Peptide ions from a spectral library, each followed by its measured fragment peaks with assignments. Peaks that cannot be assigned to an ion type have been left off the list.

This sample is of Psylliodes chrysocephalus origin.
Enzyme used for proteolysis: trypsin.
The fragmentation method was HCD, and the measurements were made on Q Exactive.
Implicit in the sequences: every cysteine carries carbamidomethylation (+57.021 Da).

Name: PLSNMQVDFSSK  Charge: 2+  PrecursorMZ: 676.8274
120.081 7 Imm-F
129.102 15 y1-H2O
130.086 7 y1-NH3
147.113 16 y1
183.149 100 a2
201.123 6 internal-LS
202.082 4 internal-SN
211.144 43 b2
234.145 13 y2
298.176 15 b3
321.177 14 y3
395.191 5 b4-NH3
412.218 9 b4
468.249 22 y4
543.260 6 b5
583.272 18 y5
667.823 13 precursor-H2O++
671.314 4 b6
682.342 16 y6
793.372 5 y7-NH3
810.399 13 y7
885.407 6 b8
941.439 15 y8
1055.484 13 y9
1125.486 5 y10-NH3
1142.513 67 y10
1255.590 16 y11
Estimated confidence: 99%

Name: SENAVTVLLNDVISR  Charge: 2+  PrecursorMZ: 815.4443
158.092 7 y1-NH3
171.113 6 internal-AV
175.119 13 y1
186.087 12 internal-NA
189.087 7 a2
201.124 23 internal-VT
216.097 6 internal-EN-CO
217.082 17 b2
244.091 5 internal-EN
262.152 11 y2
285.156 12 internal-NAV
331.124 32 b3
374.167 11 a4
384.150 8 b4-H2O
402.162 55 b4
473.234 10 a5
474.305 12 y4
483.216 6 b5-H2O
484.202 6 b5-NH3
501.229 13 b5
584.268 14 b6-H2O
589.335 5 y5
602.279 6 b6
683.336 8 b7-H2O
703.373 27 y6
929.542 56 y8
1028.612 28 y9
1129.657 100 y10
1228.727 28 y11
1299.765 6 y12
Estimated confidence: 99%

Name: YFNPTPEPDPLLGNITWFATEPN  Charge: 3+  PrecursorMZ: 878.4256
199.107 1 internal-PT
212.103 5 y2-H2O
213.087 11 y2-NH3
227.103 2 internal-PE
230.114 100 y2
283.142 6 a2
285.155 4 internal-LGN
288.134 2 internal-TW
311.139 7 b2
313.151 2 internal-NPT
341.142 2 y3-H2O
359.153 1 y3
425.183 13 b3
435.201 2 internal-TWF
439.185 2 internal-PEPD
495.294 1 internal-PLLGN
506.239 1 internal-TWFA
531.239 1 y5
605.262 1 b5-H2O
606.263 3 b5-NH3
608.375 2 internal-PLLGNI
623.285 7 b5
637.285 2 internal-PTPEPD
649.319 2 internal-PEPDPL
849.384 2 b7
1043.454 2 b9-H2O
1061.450 6 b9
1253.603 2 b11-H2O
1271.589 6 b11
1384.677 2 b12
1555.732 2 b14
1751.841 2 b16-H2O
Estimated confidence: 99%

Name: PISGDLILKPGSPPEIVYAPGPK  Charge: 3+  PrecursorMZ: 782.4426
173.128 8 internal-IS-CO
183.149 100 a2
199.181 22 internal-LI-CO
201.123 19 internal-IS
211.144 39 b2
227.176 12 internal-LI
229.118 9 internal-DL
242.186 16 internal-LK
244.166 7 y2
298.175 12 b3
342.201 12 internal-DLI
373.171 25 internal-ISGD
398.241 38 y4
469.278 9 y5
470.223 20 b5
555.313 8 a6
583.309 18 b6
584.324 67 y11++
632.346 12 y6
696.390 20 b7
704.878 26 y14++
731.407 11 y7
768.926 20 y15++
825.464 9 y16++
844.483 7 y8
938.546 8 y18++
1024.560 8 y20++
1068.092 43 y21++
1070.589 21 y10
1167.641 23 y11
1178.665 7 b12
1408.747 69 y14
Estimated confidence: 99%